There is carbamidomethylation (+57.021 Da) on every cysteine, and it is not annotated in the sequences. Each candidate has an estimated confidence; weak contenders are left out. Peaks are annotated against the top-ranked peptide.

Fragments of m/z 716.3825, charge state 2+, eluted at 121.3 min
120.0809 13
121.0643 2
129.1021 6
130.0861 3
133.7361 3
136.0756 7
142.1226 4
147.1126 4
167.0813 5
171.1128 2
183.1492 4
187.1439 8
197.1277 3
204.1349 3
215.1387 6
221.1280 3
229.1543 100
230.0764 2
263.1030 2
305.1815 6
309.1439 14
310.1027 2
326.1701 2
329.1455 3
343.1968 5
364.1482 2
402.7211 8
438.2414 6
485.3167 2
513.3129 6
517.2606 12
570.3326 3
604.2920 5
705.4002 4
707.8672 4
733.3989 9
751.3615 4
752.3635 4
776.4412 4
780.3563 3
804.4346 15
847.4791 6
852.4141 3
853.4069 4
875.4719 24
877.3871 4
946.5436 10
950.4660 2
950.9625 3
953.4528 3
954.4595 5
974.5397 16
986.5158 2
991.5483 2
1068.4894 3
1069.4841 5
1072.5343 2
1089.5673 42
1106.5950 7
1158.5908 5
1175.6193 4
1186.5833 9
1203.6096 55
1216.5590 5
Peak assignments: 136.0756 [imm Y], 171.1128 [int. LG], 229.1543 [y(2)], 230.0764 [int. DN], 326.1701 [y(3)-NH3], 329.1455 [int. VDN], 343.1968 [y(3)], 402.7211 [b(8)^2+], 438.2414 [b(9)^2+], 485.3167 [a(5)], 513.3129 [b(5)], 570.3326 [b(6)], 705.4002 [a(7)], 707.8672 [p-NH3^2+], 733.3989 [b(7)], 776.4412 [a(8)], 804.4346 [b(8)], 847.4791 [a(9)], 875.4719 [b(9)], 946.5436 [a(10)], 974.5397 [b(10)], 1072.5343 [b(11)-NH3], 1089.5673 [b(11)], 1175.6193 [a(12)], 1186.5833 [b(12)-NH3], 1203.6096 [b(12)]
Putative peptide: RSLGVGYAAVDNPI
Match confidence: very high
Modifications: none | Monoisotopic mass: 1430.7518 Da | Explained intensity: 67% | Cleavages seen: 8 of 13 | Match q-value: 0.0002 | Source protein: NAD(P) transhydrogenase, mitochondrial (NNT, Q13423) | Taxon: Homo sapiens | Termini: one end was not made by the enzyme

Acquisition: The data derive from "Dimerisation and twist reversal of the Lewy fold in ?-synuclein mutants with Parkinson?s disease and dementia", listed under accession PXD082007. Derived from Homo sapiens. Recorded for this sample: material: brain; extract: sarkosyl-insoluble fraction; method: label-free LC-MS/MS, Q Exactive Plus. The digesting enzyme was trypsin. Ions fragmented via HCD.